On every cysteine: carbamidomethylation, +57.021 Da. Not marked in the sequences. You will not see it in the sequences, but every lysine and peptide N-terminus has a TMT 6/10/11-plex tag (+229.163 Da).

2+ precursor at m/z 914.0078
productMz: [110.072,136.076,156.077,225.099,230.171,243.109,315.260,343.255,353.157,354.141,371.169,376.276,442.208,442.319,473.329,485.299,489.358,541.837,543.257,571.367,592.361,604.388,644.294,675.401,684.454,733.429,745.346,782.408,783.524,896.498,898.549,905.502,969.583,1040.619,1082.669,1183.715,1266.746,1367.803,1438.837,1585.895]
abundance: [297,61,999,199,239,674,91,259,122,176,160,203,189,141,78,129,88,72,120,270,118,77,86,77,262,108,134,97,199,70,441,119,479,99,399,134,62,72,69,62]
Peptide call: IVEIVDAITTTAQSH (confidence 99%)
PTMs: only the fixed ones; Formula: C77[13C]4H136N19[15N]O27; Mass error: +1.2 ppm; Explained intensity: 83%; Backbone bonds with an ion: 14 of 14; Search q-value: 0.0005; Protein's organism: Rattus norvegicus; Precursor neutral mass: 1826.001 Da; Termini: one end was not made by the enzyme; Residues whose order the peaks leave open: none
Assignments: H immonium 110.072 | y1 156.077 | y2-H2O 225.099 | cleaved tag 230.171 | y2 243.109 | a1 315.260 | b1 343.255 | y3-H2O 353.157 | y3-NH3 354.141 | y3 371.169 | y4 442.208 | b2 442.319 | y5 543.257 | b3 571.367 | y6 644.294 | b4 684.454 | y7 745.346 | b5 783.524 | b6 898.549 | p-NH3(2+) 905.502 | b7 969.583 | b8 1082.669 | b9 1183.715 | b10-H2O 1266.746 | b11-H2O 1367.803 | b12-H2O 1438.837

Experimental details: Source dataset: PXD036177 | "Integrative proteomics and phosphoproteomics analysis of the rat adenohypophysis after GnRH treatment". The specimen is from Rattus norvegicus. Experimental condition: material: adenohypophysis; multiplexed conditions: negative control and GnRH (gonadorelin) treated. The sample was digested using trypsin. Instrument: Q Exactive HF (fragmentation by HCD).